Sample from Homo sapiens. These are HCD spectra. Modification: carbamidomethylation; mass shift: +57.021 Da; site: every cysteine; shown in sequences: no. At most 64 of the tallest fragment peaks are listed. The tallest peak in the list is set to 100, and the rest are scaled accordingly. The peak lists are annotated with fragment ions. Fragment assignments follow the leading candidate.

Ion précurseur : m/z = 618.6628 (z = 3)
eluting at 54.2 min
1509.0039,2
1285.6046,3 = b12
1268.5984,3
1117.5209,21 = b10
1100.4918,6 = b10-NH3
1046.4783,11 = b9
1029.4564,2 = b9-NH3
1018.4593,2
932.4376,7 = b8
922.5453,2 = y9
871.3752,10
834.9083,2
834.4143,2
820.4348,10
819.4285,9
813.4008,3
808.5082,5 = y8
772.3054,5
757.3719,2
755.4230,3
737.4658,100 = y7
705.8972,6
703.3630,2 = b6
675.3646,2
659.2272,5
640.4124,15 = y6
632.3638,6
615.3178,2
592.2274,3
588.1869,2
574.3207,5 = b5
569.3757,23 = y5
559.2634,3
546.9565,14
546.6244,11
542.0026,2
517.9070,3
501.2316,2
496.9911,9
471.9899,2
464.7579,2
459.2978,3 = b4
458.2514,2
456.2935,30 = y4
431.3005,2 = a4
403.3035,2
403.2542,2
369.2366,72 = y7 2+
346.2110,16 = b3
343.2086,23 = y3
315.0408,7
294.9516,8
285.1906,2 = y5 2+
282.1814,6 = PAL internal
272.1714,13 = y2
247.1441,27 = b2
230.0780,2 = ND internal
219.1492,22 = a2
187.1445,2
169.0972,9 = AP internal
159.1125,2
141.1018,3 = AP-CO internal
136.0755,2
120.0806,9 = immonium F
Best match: VFVLDENDNAPALLAPR
Reliability: 99%
Intensity explained: 74%
Bonds covered: 13 of 16
Measured neutral mass: 1852.967 Da